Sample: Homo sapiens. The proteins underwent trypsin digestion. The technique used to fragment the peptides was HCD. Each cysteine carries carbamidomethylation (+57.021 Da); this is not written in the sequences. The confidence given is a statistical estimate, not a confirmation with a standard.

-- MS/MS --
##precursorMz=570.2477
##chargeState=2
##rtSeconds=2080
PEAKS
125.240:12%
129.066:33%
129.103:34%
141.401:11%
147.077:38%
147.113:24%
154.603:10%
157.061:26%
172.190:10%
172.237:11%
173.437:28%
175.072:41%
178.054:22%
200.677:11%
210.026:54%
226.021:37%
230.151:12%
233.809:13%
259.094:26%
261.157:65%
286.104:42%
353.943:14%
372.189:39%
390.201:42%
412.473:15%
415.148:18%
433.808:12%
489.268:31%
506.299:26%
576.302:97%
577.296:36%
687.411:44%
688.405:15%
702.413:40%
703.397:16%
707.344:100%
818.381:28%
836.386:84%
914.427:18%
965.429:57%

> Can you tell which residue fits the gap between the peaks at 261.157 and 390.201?
The observed gap, 129.044, agrees with the residue mass of glutamate (E), 129.043.

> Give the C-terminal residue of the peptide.
Lysine, written K.

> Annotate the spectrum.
{"y1": 147.113, "y2": 261.157, "y3": 390.201, "y4": 489.268, "y5": 576.302, "y6": 707.344, "y7": 836.386, "y8": 965.429, "b2": 175.072, "y1-H2O": 129.103, "y3-H2O": 372.189, "y7-H2O": 818.381, "b2-H2O": 157.061, "b3-H2O": 286.104, "b4-H2O": 415.148, "a2": 147.077, "EE internal": 259.094}

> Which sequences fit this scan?
* SSEEMSVENK (confident, 99%)